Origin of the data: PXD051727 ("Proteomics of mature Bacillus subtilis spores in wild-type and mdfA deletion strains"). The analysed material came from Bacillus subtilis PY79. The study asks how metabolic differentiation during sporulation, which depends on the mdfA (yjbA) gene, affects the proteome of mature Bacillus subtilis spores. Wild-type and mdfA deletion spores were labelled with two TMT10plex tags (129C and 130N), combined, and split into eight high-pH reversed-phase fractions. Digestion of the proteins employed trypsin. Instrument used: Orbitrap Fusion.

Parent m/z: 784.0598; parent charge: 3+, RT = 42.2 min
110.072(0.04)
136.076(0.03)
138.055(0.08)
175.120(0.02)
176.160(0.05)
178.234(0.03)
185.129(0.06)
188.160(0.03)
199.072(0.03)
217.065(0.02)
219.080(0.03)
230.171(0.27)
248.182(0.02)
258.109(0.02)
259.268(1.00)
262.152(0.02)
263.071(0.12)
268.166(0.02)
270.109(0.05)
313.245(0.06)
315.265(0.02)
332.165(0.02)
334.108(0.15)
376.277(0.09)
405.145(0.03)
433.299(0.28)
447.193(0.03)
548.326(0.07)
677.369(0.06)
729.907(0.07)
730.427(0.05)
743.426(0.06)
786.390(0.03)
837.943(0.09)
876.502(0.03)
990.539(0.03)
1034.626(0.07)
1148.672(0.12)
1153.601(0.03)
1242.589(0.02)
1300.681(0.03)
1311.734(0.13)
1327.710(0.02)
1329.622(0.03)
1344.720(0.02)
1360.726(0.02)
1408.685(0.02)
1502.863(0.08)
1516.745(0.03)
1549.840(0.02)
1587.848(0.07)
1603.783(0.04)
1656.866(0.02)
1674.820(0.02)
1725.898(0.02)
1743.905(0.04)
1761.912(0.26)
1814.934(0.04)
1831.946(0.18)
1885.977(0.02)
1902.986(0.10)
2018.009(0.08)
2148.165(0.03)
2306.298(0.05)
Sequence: LAM(ox)DAASSEFYNK(tmt)EDGK(tmt)
Match confidence: 0.99
Formula: C96[13C]8H162N22[15N]2O35S
Calculated mass: 2349.1564 Da
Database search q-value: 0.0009
Neutral mass: 2349.158 Da
Stretches of unproven order: L1-A2
Interpreted peaks: 136.076 (immonium Y) | 185.129 (b2) | 230.171 (tag ion) | 258.109 (internal DAA) | 268.166 (b3-CH4SO) | 332.165 (b3) | 334.108 (internal AM(ox)D) | 376.277 (y1) | 405.145 (internal AM(ox)DA) | 433.299 (y2) | 447.193 (b4) | 548.326 (y3) | 677.369 (y4) | 729.907 (y8^2+) | 837.943 (y10^2+) | 1034.626 (y5) | 1148.672 (y6) | 1311.734 (y7) | 1587.848 (y9) | 1656.866 (y10-H2O) | 1743.905 (y11-H2O) | 1761.912 (y11) | 1814.934 (y12-H2O) | 1885.977 (y13-H2O)